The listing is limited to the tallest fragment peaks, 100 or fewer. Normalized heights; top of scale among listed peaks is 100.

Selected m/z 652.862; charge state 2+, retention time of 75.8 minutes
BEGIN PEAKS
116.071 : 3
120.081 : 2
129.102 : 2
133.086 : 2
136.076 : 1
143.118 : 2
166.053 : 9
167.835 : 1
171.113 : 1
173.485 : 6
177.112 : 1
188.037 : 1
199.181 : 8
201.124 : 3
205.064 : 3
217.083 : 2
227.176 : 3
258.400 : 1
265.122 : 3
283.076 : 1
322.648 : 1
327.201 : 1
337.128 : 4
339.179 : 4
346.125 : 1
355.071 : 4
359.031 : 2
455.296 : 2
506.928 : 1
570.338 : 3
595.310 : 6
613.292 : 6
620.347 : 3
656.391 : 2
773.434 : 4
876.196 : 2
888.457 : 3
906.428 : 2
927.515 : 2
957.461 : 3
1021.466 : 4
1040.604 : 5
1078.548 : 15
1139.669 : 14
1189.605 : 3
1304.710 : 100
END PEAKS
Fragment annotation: 166.053 [y1 +M[Oxidation]], 265.122 [y2 +V], 620.347 [y5 +KNL], 1078.548 [y9], 227.176 [b2 +IL], 927.515 [b8], 1040.604 [b9 +L], 1139.669 [b10 +V], 570.338 [b10++], 201.124 [y2-CH4SO], 199.181 [a2], 1304.710 [precursor], 327.201 [internal NLV], 346.125 [internal SEE], 455.296 [internal KNLV]
Top hit: ILSEELKNLVM[Oxidation]
How sure: 99%
PTMs: oxidation on M11
Formula: C57H101N13O19S
Calculated monoisotopic mass: 1303.7057 Da
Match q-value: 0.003
Source protein: Ribonuclease P protein subunit p40 (RPP40, O75818)
Residues: 51-61
Order taken from the database: S3-L6, K7-N8

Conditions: Material from Homo sapiens was analysed. Sample conditions: run type: fraction series; strain: SK-N-MC expressing HLA-A*02:01; material: cells; health: Ewing sarcoma; treatment: untreated; extract: HLA class I peptides (bb7.2 immunoprecipitation); fraction: 3. No protease was added before measurement. Instrument = Orbitrap Fusion.